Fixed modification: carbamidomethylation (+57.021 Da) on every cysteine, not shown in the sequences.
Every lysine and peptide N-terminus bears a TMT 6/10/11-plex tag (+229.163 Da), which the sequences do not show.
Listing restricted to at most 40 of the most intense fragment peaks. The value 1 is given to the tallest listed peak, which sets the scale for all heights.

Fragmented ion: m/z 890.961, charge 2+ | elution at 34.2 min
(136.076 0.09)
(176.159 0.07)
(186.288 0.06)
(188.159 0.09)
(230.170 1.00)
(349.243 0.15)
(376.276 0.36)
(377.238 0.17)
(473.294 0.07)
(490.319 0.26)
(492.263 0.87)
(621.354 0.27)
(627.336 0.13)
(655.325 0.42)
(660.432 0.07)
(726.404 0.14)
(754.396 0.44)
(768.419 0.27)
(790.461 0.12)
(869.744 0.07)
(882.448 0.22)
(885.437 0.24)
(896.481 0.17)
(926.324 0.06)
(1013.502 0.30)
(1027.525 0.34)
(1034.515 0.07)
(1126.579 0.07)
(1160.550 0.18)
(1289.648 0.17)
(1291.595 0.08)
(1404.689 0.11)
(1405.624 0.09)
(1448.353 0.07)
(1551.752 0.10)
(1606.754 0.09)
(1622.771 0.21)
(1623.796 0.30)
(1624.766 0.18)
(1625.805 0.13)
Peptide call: FDYVMQFMNK (99%)
Modifications: only the fixed ones
Molecular formula: C77[13C]8H127N15[15N]2O20S2
Monoisotopic mass: 1779.9094 Da
Bond coverage: 9 of 9
Measured neutral mass: 1779.907 Da
Fragment annotation: 136.08 (imm. Y) | 230.17 (tag ion) | 349.24 (a1) | 376.28 (y1) | 377.24 (b1) | 473.29 (y2-NH3) | 490.32 (y2) | 492.26 (b2) | 621.35 (y3) | 627.34 (a3) | 655.33 (b3) | 726.40 (a4) | 754.40 (b4) | 768.42 (y4) | 882.45 (p-NH3^2) | 885.44 (b5) | 896.48 (y5) | 1013.50 (b6) | 1027.53 (y6) | 1126.58 (y7) | 1160.55 (b7) | 1289.65 (y8) | 1291.60 (b8) | 1404.69 (y9) | 1405.62 (b9)

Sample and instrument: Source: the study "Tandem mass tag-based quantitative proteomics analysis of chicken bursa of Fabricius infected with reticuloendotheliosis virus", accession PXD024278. Sample species: Gallus gallus. Digestion protease: trypsin. The peptide ions were fragmented by HCD; the mass spectrometer was Q Exactive Plus.